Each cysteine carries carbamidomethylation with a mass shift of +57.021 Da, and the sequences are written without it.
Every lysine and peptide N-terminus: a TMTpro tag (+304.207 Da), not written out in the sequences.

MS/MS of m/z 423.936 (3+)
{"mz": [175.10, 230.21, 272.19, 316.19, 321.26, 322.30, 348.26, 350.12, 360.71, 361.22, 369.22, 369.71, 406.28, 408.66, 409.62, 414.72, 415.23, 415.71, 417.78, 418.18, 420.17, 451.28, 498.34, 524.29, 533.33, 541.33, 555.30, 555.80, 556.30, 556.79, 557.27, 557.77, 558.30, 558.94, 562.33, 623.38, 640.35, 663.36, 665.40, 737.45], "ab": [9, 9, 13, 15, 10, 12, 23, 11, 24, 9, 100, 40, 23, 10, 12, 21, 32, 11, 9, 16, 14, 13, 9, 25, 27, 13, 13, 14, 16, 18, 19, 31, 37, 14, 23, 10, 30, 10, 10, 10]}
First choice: DIPVLRPR
Confidence: firm, 99%
Mods: only the fixed ones
Chemical formula: C51[13C]7H101N15[15N]2O14
Share of listed intensity explained: 35%
Bond coverage: 6 of 7
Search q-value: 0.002
Protein: rRNA methyltransferase 1, mitochondrial (MRM1, Q6IN84)
Residues: 96-103
Protein's organism: Homo sapiens
Order not shown by the fragments: L5-R6
Annotated peaks: y1 = 175.10 | y2 = 272.19 | y4 = 541.33 | y5 = 640.35 | y6 = 737.45 | y6²⁺ = 369.22 | b1 = 420.17 | b2 = 533.33 | y4-NH3 = 524.29 | y5-NH3 = 623.38 | prec-H2O³⁺ = 418.18

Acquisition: The sample derives from Homo sapiens. Conditions of this sample: strain: Ramos; material: cells; extract: streptavidin enrichment of probe-labelled proteins (protein-directed ABPP); method: TMT multiplex, MS3, Orbitrap; multiplexed conditions: DMSO or competitors FWG-1A, FWG-1B, FWG-2A, FWG-2B (50 µM, 3 h) followed by alkyne probes FWG-3A, FWG-3B, FWG-4A, FWG-4B (10 µM, 1 h); fraction: 09. Enzyme: trypsin. Fragmentation mode: CID. The fragment scans are low resolution (about ±0.5 m/z).